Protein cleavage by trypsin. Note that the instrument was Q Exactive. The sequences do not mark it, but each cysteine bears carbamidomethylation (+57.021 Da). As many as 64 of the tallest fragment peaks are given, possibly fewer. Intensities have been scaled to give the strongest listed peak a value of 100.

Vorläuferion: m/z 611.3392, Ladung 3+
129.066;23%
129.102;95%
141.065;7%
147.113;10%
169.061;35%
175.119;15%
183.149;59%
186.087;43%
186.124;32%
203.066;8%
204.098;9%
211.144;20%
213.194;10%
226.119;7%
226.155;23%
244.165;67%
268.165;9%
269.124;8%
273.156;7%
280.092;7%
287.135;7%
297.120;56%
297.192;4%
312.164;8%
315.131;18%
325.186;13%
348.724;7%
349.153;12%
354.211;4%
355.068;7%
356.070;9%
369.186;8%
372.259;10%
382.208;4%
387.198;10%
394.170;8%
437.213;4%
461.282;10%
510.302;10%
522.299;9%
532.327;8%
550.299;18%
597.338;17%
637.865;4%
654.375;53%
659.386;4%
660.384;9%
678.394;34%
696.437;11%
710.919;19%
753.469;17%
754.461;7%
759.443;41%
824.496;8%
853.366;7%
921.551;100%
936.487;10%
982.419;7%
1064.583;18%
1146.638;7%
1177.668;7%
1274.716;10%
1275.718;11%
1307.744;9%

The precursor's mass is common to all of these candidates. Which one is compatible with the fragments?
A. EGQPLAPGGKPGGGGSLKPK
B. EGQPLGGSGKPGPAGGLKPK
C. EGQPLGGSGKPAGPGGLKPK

EGQPLGGSGKPAGPGGLKPK, option C. A count of matched b and y ions gives 8 for A, 11 for B and 14 for C.

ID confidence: 99%
Peak labels:
921.551  y(10)
129.102  y(1)-H2O
244.165  y(2)
183.149  int. PL-CO
297.120  b(3)-H2O
654.375  y(15)++
186.087  int. GQ
759.443  y(17)++
169.061  b(2)-H2O
186.124  int. GK
226.155  y(2)-H2O
129.066  int. AG
211.144  int. PL
710.919  y(16)++
315.131  b(3)
753.469  y(8)
325.186  int. PLGG
696.437  y(7)
147.113  y(1)
461.282  y(10)++
372.259  y(3)
1307.744  y(15)
268.165  int. PLG
394.170  b(4)-H2O
824.496  y(9)
269.124  int. GPGG
287.135  a(3)
273.156  int. SGK
348.724  y(7)++
226.119  int. QP
437.213  int. PAGPGG
297.192  int. KPA
354.211  int. GKPA